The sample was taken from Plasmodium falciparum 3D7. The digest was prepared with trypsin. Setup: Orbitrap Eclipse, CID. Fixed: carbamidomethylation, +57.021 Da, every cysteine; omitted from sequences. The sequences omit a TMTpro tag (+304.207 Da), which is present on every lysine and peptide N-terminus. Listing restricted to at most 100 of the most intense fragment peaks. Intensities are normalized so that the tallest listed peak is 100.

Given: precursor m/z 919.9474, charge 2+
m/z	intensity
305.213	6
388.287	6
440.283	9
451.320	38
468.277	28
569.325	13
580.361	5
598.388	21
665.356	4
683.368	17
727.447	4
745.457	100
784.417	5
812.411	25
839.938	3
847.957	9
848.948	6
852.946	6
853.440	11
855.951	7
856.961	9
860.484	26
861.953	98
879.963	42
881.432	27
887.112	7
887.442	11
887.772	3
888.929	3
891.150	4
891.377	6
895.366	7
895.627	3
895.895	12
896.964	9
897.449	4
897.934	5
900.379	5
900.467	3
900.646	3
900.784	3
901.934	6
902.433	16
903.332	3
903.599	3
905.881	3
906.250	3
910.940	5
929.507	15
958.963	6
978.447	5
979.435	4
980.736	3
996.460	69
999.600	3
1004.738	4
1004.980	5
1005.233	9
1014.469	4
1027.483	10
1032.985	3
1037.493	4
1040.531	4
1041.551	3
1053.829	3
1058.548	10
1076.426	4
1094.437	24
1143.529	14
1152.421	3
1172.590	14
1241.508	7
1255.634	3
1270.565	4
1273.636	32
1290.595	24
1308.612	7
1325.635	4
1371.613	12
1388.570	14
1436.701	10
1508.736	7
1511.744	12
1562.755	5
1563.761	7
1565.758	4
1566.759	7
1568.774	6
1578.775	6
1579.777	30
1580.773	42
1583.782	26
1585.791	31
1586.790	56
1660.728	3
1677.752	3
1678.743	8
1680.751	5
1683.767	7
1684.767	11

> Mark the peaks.
y_1	451.320
y_2	598.388
y_3	745.457
y_4	860.484
y_5	1027.483
y_7	1270.565
y_8	1371.613
b_1	468.277
b_2	569.325
b_3	683.368
b_4	812.411
b_6	1094.437
b_7	1241.508
b_8	1388.570
y_3-H2O	727.447
y_5-H3PO4	929.507
y_6-H3PO4	1058.548
y_7-H3PO4	1172.590
y_8-H3PO4	1273.636
b_3-H2O	665.356
b_5-H3PO4	881.432
b_6-H3PO4	996.460
b_6-H2O	1076.426
b_7-H3PO4	1143.529
b_8-H3PO4	1290.595
a_1	440.283
a_4	784.417
p-H2O++	910.940
cleaved tag	305.213

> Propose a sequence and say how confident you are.
YTNES(+79.97)DFFK
Reliability: secure

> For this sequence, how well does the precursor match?
The calculated m/z equals 919.9465; accordingly, the error equals +1.0 ppm.

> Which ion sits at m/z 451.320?
What appears at m/z 451.320 is y_1, namely the last residue (K), charge 1+.